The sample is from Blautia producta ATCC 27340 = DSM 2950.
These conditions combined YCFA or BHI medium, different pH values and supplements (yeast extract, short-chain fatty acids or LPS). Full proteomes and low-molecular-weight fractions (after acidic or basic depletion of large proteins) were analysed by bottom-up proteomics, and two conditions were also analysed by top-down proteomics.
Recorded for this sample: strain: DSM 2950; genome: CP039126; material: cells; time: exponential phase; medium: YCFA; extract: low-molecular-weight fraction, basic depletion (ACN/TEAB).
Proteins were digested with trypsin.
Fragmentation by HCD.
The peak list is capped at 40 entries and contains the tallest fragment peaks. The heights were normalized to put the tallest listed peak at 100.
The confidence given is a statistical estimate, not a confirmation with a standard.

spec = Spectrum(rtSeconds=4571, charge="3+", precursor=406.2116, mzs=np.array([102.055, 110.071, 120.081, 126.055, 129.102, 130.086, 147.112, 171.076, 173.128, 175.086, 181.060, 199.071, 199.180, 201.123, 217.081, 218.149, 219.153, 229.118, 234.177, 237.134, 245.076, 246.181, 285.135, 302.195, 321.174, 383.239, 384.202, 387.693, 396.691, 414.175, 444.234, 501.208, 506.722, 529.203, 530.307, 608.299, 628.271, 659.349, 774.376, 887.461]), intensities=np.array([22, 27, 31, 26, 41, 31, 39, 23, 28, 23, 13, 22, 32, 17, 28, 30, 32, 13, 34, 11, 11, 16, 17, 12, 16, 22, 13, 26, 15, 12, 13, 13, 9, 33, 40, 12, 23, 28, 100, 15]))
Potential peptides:
* ESLIDEFHVK, confident, 99%
Formula: C55H85N13O18; Bond coverage: 8 of 9; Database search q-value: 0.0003; Organism: Blautia producta; Stretches of unproven order: E1-S2
Peak identities:
| m/z | ion |
|---|---|
| 102.055 | a1 |
| 110.071 | immonium H |
| 120.081 | immonium F |
| 129.102 | y1-H2O |
| 130.086 | y1-NH3 |
| 147.112 | y1 |
| 173.128 | SL-CO internal |
| 199.071 | b2-H2O |
| 201.123 | SL internal |
| 217.081 | b2 |
| 229.118 | ID internal |
| 237.134 | HV internal |
| 245.076 | DE internal |
| 246.181 | y2 |
| 285.135 | FH internal |
| 321.174 | y5-H2O++ |
| 383.239 | y3 |
| 384.202 | FHV internal |
| 387.693 | y6++ |
| 414.175 | EFH internal |
| 444.234 | y7++ |
| 529.203 | DEFH internal |
| 530.307 | y4 |
| 659.349 | y5 |
| 774.376 | y6 |
| 887.461 | y7 |